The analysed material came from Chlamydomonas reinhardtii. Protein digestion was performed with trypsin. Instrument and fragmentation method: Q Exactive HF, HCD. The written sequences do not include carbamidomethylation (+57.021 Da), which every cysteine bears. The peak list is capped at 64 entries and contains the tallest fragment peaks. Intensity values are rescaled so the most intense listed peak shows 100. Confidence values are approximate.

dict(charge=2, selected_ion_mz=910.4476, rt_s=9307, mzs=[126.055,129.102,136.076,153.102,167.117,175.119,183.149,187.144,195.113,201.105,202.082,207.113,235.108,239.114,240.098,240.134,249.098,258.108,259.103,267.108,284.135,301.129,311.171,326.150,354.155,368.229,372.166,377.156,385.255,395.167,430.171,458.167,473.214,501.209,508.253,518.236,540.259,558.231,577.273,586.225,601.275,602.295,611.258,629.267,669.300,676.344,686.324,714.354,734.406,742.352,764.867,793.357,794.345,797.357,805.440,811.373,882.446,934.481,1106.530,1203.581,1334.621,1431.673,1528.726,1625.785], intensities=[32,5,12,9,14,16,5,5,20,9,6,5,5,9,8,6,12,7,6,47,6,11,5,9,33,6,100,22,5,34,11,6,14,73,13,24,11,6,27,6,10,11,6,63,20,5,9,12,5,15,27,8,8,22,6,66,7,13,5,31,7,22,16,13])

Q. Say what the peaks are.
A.
175.119	y1 +R
385.255	y3 +PI
734.406	y6 +FAM
805.440	y7 +A
934.481	y8 +E
1106.530	y10 +GD
1203.581	y11 +P
602.295	y11^2
1334.621	y12 +M
1431.673	y13 +P
1528.726	y14 +P
764.867	y14^2
1625.785	y15 +P
195.113	b2 +PP
368.229	y3-17
167.117	a2
326.150	int(PPM)

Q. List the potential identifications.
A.
1. PPPPPMPGDEAFAMPIR [almost certain, 99%]

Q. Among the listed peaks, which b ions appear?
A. b2.

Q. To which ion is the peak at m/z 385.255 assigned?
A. Peak m/z 385.255 -> y3: the last 3 residues (PIR), charge 1+.